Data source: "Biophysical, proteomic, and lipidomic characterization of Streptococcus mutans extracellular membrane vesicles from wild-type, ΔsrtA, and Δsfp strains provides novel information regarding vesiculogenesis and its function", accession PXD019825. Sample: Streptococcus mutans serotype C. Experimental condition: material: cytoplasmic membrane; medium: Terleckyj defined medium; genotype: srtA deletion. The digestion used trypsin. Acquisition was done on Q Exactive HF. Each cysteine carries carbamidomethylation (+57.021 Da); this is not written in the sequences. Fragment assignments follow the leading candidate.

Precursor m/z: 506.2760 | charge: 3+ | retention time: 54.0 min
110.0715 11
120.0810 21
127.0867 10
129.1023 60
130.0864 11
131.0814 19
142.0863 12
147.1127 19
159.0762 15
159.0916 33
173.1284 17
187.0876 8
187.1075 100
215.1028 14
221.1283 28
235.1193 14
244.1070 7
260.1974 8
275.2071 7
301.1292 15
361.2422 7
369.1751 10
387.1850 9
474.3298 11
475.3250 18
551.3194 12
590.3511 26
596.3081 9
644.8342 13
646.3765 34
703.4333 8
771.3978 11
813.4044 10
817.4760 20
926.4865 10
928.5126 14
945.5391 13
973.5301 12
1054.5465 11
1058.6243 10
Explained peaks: 147.1127: y1, 275.2071: y2, 475.3250: y4, 590.3511: y5, 703.4333: y6, 817.4760: y7, 945.5391: y8, 1058.6243: y9, 159.0762: b2, 129.1023: y1-H2O, 130.0864: y1-NH3, 928.5126: y8-NH3, 131.0814: a2, 301.1292: int. GGW, 159.0916: imm W
Sequence: ASGGWLQNLN[+0.9840]SLKK
Probability correct: 0.99
Modifications: deamidation on N10
Formula: C67H109N19O21
Precursor mass error: +1.1 ppm
Share of listed intensity explained: 41%
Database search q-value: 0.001
Precursor neutral mass: 1515.806 Da
Order not shown by the fragments: A1-S2, G3-W5, S11-L12